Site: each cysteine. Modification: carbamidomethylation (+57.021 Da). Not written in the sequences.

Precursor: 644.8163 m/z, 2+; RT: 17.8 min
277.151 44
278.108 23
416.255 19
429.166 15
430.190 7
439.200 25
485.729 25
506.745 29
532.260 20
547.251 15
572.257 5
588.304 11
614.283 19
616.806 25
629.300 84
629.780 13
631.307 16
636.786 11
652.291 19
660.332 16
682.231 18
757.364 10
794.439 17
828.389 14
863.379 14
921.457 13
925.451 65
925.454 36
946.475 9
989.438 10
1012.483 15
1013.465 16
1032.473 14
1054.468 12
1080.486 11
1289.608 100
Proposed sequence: IYSPAQPNENR [very strong, 99%]
Mods: none | Theoretical neutral mass: 1287.6208 Da | Share of listed intensity explained: 34% | Backbone bonds with an ion: 5 of 10 | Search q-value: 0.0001 | Neutral mass: 1287.618 Da | Residues the ladder does not order: I1-Y2, P7-R11
Matched peaks:
277.151 44 b2
278.108 23 unassigned
416.255 19 unassigned
429.166 15 unassigned
430.190 7 unassigned
439.200 25 unassigned
485.729 25 unassigned
506.745 29 y9++
532.260 20 unassigned
547.251 15 unassigned
572.257 5 unassigned
588.304 11 unassigned
614.283 19 unassigned
616.806 25 unassigned
629.300 84 y5
629.780 13 unassigned
631.307 16 unassigned
636.786 11 unassigned
652.291 19 unassigned
660.332 16 b6
682.231 18 unassigned
757.364 10 y6
794.439 17 unassigned
828.389 14 y7
863.379 14 unassigned
921.457 13 unassigned
925.451 65 y8
925.454 36 unassigned
946.475 9 unassigned
989.438 10 unassigned
1012.483 15 y9
1013.465 16 unassigned
1032.473 14 unassigned
1054.468 12 unassigned
1080.486 11 unassigned
1289.608 100 unassigned

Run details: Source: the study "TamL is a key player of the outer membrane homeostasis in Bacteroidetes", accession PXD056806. Material from Flavobacterium johnsoniae was analysed. Conditions of this sample: medium: CYE medium. The proteins were cleaved with trypsin. Acquired on timsTOF Pro.